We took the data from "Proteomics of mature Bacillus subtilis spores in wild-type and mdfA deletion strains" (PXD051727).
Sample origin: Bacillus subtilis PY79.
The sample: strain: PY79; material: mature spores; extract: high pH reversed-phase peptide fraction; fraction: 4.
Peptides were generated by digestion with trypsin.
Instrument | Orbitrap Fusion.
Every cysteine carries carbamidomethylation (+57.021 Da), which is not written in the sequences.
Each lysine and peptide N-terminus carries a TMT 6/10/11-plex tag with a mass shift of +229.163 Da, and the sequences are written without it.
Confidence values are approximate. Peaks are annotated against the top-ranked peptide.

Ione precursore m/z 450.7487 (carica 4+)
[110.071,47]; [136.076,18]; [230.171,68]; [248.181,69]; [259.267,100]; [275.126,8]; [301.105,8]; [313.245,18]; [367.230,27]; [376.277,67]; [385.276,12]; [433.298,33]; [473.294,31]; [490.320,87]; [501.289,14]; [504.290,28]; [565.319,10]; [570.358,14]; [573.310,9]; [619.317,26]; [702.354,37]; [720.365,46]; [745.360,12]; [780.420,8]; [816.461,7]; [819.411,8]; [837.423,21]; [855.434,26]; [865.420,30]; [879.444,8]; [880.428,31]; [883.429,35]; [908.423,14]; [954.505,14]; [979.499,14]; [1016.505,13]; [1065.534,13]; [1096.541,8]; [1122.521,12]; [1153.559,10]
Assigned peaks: 376.277 y1 +K, 490.320 y2 +N, 367.230 b1 +H, 504.290 b2 +H, 619.317 b3 +N(deam), 720.365 b4 +T, 883.429 b5 +Y, 473.294 y2-NH3, 702.354 b4-H2O, 865.420 b5-H2O, 1065.534 b7-H2O, 855.434 a5, 110.071 imm H, 136.076 imm Y, 230.171 tag ion
Hits:
1. HHN(deam)TYVTNLNK	99%
PTMs: deamidation on N3 | Elemental formula: C74[13C]8H128N20[15N]2O23 | Calculated mass: 1798.9732 Da | Precursor error: -4.2 ppm | Intensity explained: 55% | Backbone bonds with an ion: 7 of 10 | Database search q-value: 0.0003 | Source protein: Superoxide dismutase [Mn] (sodA, P54375) | Protein's organism: Bacillus subtilis